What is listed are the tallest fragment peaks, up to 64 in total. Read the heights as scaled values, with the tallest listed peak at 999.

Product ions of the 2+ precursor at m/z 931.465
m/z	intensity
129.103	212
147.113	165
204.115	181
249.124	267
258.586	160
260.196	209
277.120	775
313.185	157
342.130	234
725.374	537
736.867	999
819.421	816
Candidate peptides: {"EFIPDEPSKPPSYDIK": "probable"}
PTMs: none
Calculated mass: 1860.9145 Da
Intensity explained: 81%
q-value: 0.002
From protein: Ubiquitin carboxyl-terminal hydrolase 54 (USP54, Q70EL1)
Location: 612-627
Observed mass: 1860.915 Da
Residues the ladder does not order: E1-F2, P4-K9, P10-D14
Annotated peaks:
| m/z | ion |
|---|---|
| 129.103 | y1-H2O |
| 147.113 | y1 |
| 249.124 | a2 |
| 260.196 | y2 |
| 277.120 | b2 |
| 313.185 | int(PSK) |
| 342.130 | int(PDE) |
| 736.867 | y13++ |
| 819.421 | y7 |

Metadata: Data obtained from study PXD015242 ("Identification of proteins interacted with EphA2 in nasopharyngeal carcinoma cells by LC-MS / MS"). The biological material was derived from Homo sapiens. The sample was digested using trypsin. Setup: Q Exactive, HCD.